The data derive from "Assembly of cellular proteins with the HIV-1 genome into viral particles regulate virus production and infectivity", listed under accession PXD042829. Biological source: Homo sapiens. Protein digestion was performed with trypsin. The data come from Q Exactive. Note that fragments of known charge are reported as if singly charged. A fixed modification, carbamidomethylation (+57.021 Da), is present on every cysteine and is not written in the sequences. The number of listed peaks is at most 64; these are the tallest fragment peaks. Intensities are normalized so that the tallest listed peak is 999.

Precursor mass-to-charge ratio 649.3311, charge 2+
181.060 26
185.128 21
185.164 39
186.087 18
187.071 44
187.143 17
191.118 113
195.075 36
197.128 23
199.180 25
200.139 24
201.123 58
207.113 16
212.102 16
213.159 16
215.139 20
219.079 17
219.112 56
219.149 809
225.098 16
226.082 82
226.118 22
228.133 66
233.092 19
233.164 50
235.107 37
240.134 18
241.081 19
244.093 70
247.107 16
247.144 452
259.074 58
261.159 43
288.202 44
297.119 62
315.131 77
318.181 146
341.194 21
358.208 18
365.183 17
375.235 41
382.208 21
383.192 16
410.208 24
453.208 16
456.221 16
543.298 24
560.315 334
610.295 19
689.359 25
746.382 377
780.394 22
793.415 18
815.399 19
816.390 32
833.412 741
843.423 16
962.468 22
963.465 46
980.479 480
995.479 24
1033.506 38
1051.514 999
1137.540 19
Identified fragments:
* 288.202 = y_2 +LR
* 375.235 = y_3 +S
* 560.315 = y_5 +GQ
* 689.359 = y_6 +E
* 746.382 = y_7 +G
* 833.412 = y_8 +S
* 980.479 = y_9 +F
* 1051.514 = y_10 +A
* 247.144 = b_2 +FV
* 318.181 = b_3 +A
* 358.208 = y_3-NH3
* 365.183 = y_7-NH3 2+
* 815.399 = y_8-H2O
* 816.390 = y_8-NH3
* 962.468 = y_9-H2O
* 1033.506 = y_10-H2O
* 219.149 = a_2
* 186.087 = internal GQ
* 187.071 = internal GE
* 191.118 = internal AF-CO
* 201.123 = internal SL
* 207.113 = internal FS-CO
* 219.112 = internal AF
* 226.082 = internal GEG-H2O
* 235.107 = internal FS
* 244.093 = internal GEG
* 297.119 = internal EGQ-H2O
* 315.131 = internal EGQ
Assignment: FVAFSGEGQSLR
How sure: very strong
Lower-ranked matches: nothing close
Calculated monoisotopic mass: 1296.6463 Da; Explained intensity: 85%; Backbone bonds with an ion: 8 of 11; Source protein: Ubiquitin recognition factor in ER-associated degradation protein 1 (UFD1, Q92890); Neutral mass: 1296.648 Da